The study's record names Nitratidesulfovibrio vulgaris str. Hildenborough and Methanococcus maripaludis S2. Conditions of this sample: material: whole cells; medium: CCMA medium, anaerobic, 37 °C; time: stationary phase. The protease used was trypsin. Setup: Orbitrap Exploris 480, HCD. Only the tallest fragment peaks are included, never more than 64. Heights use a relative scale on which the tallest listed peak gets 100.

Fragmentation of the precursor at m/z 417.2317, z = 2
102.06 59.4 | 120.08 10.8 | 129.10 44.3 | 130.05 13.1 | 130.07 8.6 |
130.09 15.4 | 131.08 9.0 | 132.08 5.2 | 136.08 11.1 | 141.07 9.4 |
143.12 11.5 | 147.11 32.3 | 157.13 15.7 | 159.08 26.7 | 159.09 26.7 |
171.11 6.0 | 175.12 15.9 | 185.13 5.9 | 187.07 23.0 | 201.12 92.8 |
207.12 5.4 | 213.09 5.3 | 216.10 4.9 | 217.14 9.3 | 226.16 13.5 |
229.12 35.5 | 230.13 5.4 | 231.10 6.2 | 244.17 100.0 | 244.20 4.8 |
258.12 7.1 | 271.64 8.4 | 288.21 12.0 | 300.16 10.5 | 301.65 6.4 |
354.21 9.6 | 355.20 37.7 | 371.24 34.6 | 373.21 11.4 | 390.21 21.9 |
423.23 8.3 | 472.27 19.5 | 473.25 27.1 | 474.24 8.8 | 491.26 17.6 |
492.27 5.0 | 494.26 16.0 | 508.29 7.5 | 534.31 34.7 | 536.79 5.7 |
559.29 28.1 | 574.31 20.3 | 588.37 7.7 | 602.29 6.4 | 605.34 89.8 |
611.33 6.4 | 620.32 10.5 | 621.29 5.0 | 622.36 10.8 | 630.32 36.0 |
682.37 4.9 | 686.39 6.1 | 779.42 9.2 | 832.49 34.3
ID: DLAYPVR
P(correct): 0.80
Fragment ions: 201.12 [a2]; 605.34 [y5]; 229.12 [b2]; 534.31 [y4]; 371.24 [y3]; 175.12 [y1]; 136.08 [immonium Y]; 300.16 [b3]; 354.21 [y3-17]
Apparently also in the isolation window: TGEEPLKAFEK, charge 3, m/z 416.89; its peaks: 147.11 [y1]; 159.08 [b2]; 423.23 [y3]; 494.26 [y4]; 622.36 [y5]; 832.49 [y7]